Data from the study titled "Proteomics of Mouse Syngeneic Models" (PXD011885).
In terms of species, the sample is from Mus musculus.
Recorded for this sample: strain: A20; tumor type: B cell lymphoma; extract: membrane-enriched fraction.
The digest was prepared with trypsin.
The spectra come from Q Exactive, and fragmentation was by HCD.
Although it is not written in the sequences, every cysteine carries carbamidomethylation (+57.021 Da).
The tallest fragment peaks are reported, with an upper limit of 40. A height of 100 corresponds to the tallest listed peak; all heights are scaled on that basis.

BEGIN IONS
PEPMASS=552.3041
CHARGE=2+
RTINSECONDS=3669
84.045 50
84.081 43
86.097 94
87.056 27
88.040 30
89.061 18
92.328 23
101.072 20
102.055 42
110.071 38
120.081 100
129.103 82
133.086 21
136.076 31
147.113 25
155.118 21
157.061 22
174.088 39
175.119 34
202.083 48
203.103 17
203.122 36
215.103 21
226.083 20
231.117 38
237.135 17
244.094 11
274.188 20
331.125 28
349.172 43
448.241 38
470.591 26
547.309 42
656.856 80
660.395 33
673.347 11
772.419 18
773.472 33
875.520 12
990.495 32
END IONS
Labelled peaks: imm. E-H2O at 84.05, imm. K-NH3 at 84.08, imm. L/I at 86.10, a1 at 87.06, imm. D at 88.04, imm. E at 102.06, y1-H2O at 129.10, y1 at 147.11, a2 at 174.09, b2 at 202.08, b3 at 331.13, y3 at 349.17, y4 at 448.24, y5 at 547.31, y6 at 660.40, y7 at 773.47
Proposed peptide: NSELLVVSDK
How sure: 99%
Modified residues: none | Precursor mass error: +6.0 ppm | Matched intensity: 50% | Bonds covered: 7 of 9 | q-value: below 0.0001 | Source protein: Nucleolar protein 14 (Nop14, Q8R3N1) | Organism: Mus musculus | Measured neutral mass: 1102.594 Da | Order taken from the database: N1-S2, S8-D9